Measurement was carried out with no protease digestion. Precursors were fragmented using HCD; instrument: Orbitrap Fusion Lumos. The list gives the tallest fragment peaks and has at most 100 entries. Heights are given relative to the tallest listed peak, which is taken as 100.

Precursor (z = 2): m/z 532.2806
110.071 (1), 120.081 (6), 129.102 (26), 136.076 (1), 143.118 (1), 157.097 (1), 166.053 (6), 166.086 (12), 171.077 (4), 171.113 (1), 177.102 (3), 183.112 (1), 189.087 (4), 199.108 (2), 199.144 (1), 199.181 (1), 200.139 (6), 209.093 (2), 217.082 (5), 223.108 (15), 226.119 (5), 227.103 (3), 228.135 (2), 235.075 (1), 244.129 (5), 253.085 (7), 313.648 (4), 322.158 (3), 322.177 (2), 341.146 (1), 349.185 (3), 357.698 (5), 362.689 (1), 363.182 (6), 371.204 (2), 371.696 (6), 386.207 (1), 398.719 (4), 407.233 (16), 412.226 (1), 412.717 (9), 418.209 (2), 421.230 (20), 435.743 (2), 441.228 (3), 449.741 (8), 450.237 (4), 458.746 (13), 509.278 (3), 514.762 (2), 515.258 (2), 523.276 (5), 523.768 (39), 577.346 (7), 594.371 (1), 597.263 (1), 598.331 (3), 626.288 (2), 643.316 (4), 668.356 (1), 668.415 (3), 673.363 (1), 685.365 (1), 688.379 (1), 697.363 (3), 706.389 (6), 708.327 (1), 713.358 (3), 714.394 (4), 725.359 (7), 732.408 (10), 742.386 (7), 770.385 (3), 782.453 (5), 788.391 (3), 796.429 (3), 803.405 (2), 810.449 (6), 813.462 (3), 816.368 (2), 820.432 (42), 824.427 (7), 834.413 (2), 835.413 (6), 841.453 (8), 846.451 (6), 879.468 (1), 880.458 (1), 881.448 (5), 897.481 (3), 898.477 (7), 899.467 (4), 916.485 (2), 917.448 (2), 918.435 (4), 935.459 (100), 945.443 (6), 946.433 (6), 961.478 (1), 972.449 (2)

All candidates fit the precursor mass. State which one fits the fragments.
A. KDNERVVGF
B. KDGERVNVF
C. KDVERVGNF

A
Counting the matched b and y ions gives 16 for A, 7 for B and 6 for C.

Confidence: almost certain
Annotated peaks:
166.086 y1
223.108 y2
322.177 y3
577.346 y5
706.389 y6
820.432 y7
935.459 y8
244.129 b2
643.316 b5
322.158 b5++
742.386 b6
371.696 b6++
841.453 b7
421.230 b7++
898.477 b8
449.741 b8++
688.379 y6-H2O
803.405 y7-NH3
917.448 y8-H2O
918.435 y8-NH3
226.119 b2-H2O
227.103 b2-NH3
341.146 b3-NH3
626.288 b5-NH3
313.648 b5-NH3++
725.359 b6-NH3
362.689 b6-H2O++
363.182 b6-NH3++
824.427 b7-NH3
412.226 b7-H2O++
412.717 b7-NH3++
880.458 b8-H2O
881.448 b8-NH3
441.228 b8-NH3++
714.394 a6
813.462 a7
523.276 p-H2O++
523.768 p-NH3++
129.102 int. VG-CO
157.097 int. VG
199.144 int. VV
120.081 immonium F
Likely co-fragmented peptide: TDNPRLLSM(ox), charge 2, m/z 531.77; its peaks: y1 166.053, b2 217.082, y2 253.085, b6 697.363, y6 732.408, b7 810.449, y7 846.451, b8 897.481, y8 961.478